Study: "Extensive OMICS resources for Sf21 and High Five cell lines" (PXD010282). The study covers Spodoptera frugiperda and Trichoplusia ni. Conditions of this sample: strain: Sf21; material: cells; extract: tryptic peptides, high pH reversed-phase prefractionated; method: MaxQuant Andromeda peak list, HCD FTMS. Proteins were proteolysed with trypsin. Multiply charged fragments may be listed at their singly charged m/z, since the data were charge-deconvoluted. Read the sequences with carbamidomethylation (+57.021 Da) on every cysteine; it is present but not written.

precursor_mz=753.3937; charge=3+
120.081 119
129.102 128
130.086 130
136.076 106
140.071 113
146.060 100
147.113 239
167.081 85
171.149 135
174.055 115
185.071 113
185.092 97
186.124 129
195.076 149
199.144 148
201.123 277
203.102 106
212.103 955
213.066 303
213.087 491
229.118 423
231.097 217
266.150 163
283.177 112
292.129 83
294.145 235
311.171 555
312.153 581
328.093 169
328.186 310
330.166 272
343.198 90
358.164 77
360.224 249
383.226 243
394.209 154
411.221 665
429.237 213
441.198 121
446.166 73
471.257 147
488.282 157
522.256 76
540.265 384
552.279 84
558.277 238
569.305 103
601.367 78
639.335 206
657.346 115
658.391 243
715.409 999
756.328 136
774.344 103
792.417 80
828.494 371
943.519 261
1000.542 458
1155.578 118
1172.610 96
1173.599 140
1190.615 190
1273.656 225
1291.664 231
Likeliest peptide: ETVVEVPNVTW(kyn)GDIGGLQNVK (probable)
Modified residues: oxidation to kynurenine on W11; Precursor error: +0.1 ppm; Matched intensity: 76%; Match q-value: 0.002; Observed mass: 2257.159 Da
Matched peaks:
mz,ion
715.41,y7
212.10,internal-PN
411.22,b4-H2O
312.15,b3-H2O
311.17,internal-VPN
213.09,b2-H2O
1000.54,y10
229.12,internal-VE
540.27,b5-H2O
828.49,y8
328.19,internal-VVE
201.12,internal-TV
330.17,b3
943.52,y9
360.22,y3
658.39,y6
147.11,y1
558.28,b5
1291.66,y12
1273.66,y12-H2O
231.10,b2
429.24,b4
639.34,b6-H2O
1190.62,y11
488.28,y4
199.14,internal-VV
471.26,y4-NH3
1173.60,y11-NH3
171.15,internal-VV-CO
130.09,y1-NH3
129.10,y1-H2O
657.35,b6
203.10,a2
1172.61,y11-H2O
343.20,y3-NH3
292.13,internal-TW(kyn)
792.42,y15-H2O 2+
601.37,y5